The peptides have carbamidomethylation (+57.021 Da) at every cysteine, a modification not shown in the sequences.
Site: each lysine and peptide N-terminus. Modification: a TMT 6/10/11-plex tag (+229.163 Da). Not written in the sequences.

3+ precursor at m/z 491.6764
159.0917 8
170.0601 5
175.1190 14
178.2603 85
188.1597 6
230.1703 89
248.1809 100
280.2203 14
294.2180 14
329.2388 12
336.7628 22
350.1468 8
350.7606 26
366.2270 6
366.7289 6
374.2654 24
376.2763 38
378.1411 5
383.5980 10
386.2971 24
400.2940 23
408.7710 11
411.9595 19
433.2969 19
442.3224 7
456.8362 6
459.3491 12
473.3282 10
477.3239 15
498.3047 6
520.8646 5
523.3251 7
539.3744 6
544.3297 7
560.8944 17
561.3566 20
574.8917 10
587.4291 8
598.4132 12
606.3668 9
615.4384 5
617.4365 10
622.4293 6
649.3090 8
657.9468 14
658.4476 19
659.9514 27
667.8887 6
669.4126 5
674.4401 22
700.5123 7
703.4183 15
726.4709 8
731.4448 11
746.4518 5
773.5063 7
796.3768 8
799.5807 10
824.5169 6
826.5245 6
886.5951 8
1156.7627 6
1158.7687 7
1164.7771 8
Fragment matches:
m/z 376.2763: y1 +K
m/z 433.2969: y2 +G
m/z 561.3566: y3 +Q
m/z 674.4401: y4 +I
m/z 773.5063: y5 +V
m/z 886.5951: y6 +L
m/z 587.4291: b1 +K
m/z 294.2180: b1^2
m/z 700.5123: b2 +L
m/z 350.7606: b2^2
m/z 799.5807: b3 +V
m/z 400.2940: b3^2
m/z 456.8362: b4^2 +I
m/z 520.8646: b5^2 +Q
m/z 544.3297: y3-NH3
m/z 230.1703: tag ion
Candidates: {"KLVIQGK": "95%"}
Monoisotopic mass: 1472.0059 Da
Explained intensity: 32%
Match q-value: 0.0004
Observed mass: 1472.007 Da
Order not shown by the fragments: none

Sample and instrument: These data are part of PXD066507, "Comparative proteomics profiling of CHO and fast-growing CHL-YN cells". The biological source of the sample is Cricetulus griseus. The protein sample was treated with trypsin for digestion. Acquisition: HCD on Orbitrap Fusion Lumos.